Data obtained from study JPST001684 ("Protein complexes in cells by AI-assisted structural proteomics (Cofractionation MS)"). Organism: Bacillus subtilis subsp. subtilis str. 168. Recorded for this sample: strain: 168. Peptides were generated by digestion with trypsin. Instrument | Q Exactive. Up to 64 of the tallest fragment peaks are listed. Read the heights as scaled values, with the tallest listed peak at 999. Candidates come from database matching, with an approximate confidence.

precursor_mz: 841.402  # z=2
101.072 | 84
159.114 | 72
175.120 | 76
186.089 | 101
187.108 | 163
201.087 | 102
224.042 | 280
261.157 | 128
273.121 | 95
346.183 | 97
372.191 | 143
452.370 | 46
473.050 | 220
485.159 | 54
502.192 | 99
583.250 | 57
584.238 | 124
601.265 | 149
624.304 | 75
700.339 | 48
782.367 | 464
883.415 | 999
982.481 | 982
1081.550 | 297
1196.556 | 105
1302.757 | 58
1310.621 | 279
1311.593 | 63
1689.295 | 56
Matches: {"VSGQNDVVTGTFMGNR": 0.99}
Modified residues: none; Calculated monoisotopic mass: 1680.7890 Da; Source protein: Surfactin synthase subunit 1 (srfAA, P27206); Organism: Bacillus subtilis; Precursor neutral mass: 1680.789 Da
Fragment annotation: {"y1": 175.120, "y3": 346.183, "y5": 624.304, "y7": 782.367, "y8": 883.415, "y9": 982.481, "y10": 1081.550, "y12": 1310.621, "b2": 187.108, "b4": 372.191, "b6": 601.265, "b7": 700.339, "b6-H2O": 583.250, "b6-NH3": 584.238, "a2": 159.114, "GQ internal": 186.089, "SGQ internal": 273.121, "imm. Q": 101.072}